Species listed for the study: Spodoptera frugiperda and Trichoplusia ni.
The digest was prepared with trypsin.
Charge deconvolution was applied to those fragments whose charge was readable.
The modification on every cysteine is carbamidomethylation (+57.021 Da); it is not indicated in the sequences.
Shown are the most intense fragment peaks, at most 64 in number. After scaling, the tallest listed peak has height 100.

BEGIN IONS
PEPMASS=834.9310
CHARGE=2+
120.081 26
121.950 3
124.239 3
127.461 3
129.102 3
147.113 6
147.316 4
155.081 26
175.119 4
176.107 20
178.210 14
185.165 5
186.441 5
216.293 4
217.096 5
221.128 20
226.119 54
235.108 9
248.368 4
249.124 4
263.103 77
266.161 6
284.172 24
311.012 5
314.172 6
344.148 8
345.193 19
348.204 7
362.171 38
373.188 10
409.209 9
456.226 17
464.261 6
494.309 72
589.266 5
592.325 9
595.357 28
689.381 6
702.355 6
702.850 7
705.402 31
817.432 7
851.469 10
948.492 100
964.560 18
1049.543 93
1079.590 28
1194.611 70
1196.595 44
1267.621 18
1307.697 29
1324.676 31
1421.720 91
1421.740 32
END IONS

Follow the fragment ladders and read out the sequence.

Precursor m/z 834.9310, charge 2+, neutral mass 1667.847 Da.

y series, C-terminal end first, starting from the mass of water plus a proton (19.018):
y1 147.113: +128.095 = K
y2 284.172: +137.059 = H
y4 494.309: +210.137 = a gap (could be L/I + P, in either order)
y5 595.357: +101.048 = T
y7 851.469: +256.112 = tentatively Q + Q
y8 964.560: +113.091 = L/I
y9 1079.590: +115.030 = D
y10 1194.611: +115.021 = D
y11 1307.697: +113.086 = L/I
Spacing between the final y ion and MH+: 361.16 = an open gap

b series (read from the N-terminus; start 1.007, a proton):
b2 263.103: +262.096 = a gap (could be D + F, or M + M, in either order)
b3 362.171: +99.068 = V

That gives [262.096 Da]VLDDL[256.112 Da]T[210.137 Da]HK; these steps do not settle the rest. Any L could be I.

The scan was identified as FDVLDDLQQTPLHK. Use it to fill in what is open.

Gap 262.096 -> FD (262.095)
Gap 256.112 -> QQ (256.117)
Gap 210.137 -> PL (210.137)
The peptide's calculated mass is 1667.852 Da.

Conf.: firm
Peak assignments:
263.10: b2
494.31: y4
1194.61: y10
362.17: b3
705.40: y6-H2O
1307.70: y11
1079.59: y9
595.36: y5
120.08: imm F
284.17: y2
964.56: y8
851.47: y7
235.11: a2
344.15: int LDD
348.20: int PLH
147.11: y1
266.16: y2-H2O
129.10: y1-H2O